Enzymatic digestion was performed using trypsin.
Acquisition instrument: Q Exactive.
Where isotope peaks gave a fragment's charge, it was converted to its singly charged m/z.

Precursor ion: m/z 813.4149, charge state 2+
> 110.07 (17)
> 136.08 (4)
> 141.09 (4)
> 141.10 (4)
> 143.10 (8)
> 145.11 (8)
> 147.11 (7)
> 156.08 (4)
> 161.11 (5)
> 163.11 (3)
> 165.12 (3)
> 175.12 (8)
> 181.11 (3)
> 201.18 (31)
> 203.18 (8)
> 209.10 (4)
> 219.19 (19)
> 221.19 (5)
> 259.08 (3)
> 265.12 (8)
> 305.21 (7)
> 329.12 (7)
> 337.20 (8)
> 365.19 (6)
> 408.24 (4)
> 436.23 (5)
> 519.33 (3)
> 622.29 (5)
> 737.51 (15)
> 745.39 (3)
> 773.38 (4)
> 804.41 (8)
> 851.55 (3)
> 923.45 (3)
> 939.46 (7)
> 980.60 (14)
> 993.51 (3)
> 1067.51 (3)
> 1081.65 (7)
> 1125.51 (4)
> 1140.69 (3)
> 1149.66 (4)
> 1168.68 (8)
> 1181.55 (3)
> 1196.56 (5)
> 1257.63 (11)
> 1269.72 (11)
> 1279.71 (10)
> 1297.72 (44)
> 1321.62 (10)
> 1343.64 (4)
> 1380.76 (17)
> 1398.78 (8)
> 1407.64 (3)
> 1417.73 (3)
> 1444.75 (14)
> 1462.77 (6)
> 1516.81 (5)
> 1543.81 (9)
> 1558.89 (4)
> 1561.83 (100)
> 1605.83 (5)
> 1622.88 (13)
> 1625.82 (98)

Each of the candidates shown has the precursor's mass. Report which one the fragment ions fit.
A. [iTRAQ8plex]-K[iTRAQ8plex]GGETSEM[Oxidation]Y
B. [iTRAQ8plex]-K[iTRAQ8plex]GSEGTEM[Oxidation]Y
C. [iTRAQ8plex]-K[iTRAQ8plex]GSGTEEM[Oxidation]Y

Answer: A
Matched b and y ions stand at 8 for A, 5 for B and 5 for C.

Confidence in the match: 99%
Assigned peaks: imm(Y) 136.08; y2-64 265.12; tag ion 305.21; y2 329.12; b1 737.51; parent-18^2 804.41; b3 851.55; b4 980.60; b5 1081.65; a6 1140.69; b6 1168.68; a7 1269.72; b7-18 1279.71; b7 1297.72; b8-64 1380.76; b8 1444.75; parent 1625.82